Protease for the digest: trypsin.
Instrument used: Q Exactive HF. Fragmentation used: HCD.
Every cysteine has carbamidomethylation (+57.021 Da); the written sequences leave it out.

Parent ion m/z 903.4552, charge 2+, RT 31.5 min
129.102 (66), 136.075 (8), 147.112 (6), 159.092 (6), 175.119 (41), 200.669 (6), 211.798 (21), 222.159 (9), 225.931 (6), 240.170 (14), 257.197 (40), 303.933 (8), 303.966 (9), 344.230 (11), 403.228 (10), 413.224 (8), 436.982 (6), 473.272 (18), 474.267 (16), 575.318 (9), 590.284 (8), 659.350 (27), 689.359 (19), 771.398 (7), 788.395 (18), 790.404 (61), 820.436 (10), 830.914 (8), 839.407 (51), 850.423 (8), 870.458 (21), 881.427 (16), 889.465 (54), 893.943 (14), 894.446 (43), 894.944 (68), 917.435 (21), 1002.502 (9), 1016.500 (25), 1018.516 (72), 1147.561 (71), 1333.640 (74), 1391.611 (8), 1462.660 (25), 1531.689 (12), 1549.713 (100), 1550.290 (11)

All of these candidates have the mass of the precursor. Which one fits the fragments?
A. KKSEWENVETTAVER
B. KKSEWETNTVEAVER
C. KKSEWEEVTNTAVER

C, that is, KKSEWEEVTNTAVER.

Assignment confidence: 99%
Matched peaks: 1549.713 (y13); 1333.640 (y11); 1018.516 (y9); 1147.561 (y10); 894.944 (precursor-NH3++); 790.404 (y7); 889.465 (y8); 839.407 (y14++); 894.446 (precursor-H2O++); 175.119 (y1); 257.197 (b2); 659.350 (b5); 1016.500 (b8); 917.435 (b7); 689.359 (y6); 788.395 (b6); 473.272 (b4); 474.267 (y4); 240.170 (b2-NH3); 1531.689 (y13-H2O); 344.230 (b3); 403.228 (y3); 575.318 (y5); 159.092 (Imm-W)